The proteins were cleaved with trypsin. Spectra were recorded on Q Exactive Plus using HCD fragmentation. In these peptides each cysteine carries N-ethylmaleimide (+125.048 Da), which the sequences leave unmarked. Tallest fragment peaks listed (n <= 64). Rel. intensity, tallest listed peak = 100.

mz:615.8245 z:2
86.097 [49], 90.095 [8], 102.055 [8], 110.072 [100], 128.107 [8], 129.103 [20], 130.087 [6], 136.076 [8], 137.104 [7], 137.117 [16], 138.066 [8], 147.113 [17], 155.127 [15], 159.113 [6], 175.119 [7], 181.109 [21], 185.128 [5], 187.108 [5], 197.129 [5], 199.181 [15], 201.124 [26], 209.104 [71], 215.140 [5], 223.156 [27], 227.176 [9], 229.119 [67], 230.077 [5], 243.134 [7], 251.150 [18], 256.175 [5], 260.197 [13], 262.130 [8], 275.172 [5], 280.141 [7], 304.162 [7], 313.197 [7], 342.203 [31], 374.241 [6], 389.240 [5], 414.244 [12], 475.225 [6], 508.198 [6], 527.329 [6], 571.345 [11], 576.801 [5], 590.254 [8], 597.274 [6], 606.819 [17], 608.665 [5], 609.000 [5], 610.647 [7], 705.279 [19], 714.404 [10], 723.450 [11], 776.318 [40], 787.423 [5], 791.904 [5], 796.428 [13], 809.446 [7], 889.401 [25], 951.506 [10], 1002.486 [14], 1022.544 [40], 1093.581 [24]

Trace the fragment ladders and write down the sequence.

The precursor m/z of 615.8245 at charge 2+ translates to a neutral mass of 1229.634 Da.

The y ladder begins at 19.018 (water plus a proton) and is read from the C-terminus:
y1 155.127: +136.109 = K(+8.01)
y2 256.175: +101.048 = T
y3 313.197: +57.022 = G
y4 414.244: +101.047 = T
y5 527.329: +113.085 = L/I
y7 723.450: +196.121 = a gap (could be P + V, in either order)
y8 951.506: +228.056 = C(+125.05)
y9 1022.544: +71.038 = A
y10 1093.581: +71.037 = A
Final y -> MH+: 137.06 = H

Reading the b ions from the N-terminus, with a proton (1.007) as the start:
b2 209.104: +208.097 = a gap (could be A + H, in either order)
b3 280.141: +71.037 = A
b4 508.198: +228.057 = C(+125.05)

Result: HAAC[196.121 Da]LTGTK[+8.0142], incomplete where a mass is shown. Any L could be I.

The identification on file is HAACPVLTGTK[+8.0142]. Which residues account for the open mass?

The gap of 196.121 is PV, calculated 196.121.
Calculated mass 1229.632 Da; observed 1229.634 Da.

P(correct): 0.99
Interpreted peaks: 155.127 (y1) | 256.175 (y2) | 313.197 (y3) | 414.244 (y4) | 527.329 (y5) | 723.450 (y7) | 951.506 (y8) | 1022.544 (y9) | 1093.581 (y10) | 209.104 (b2) | 280.141 (b3) | 508.198 (b4) | 137.117 (y1-18) | 262.130 (b3-18) | 181.109 (a2) | 606.819 (prec-18^2) | 197.129 (internal PV) | 215.140 (internal LT) | 86.097 (L/I immonium) | 110.072 (H immonium)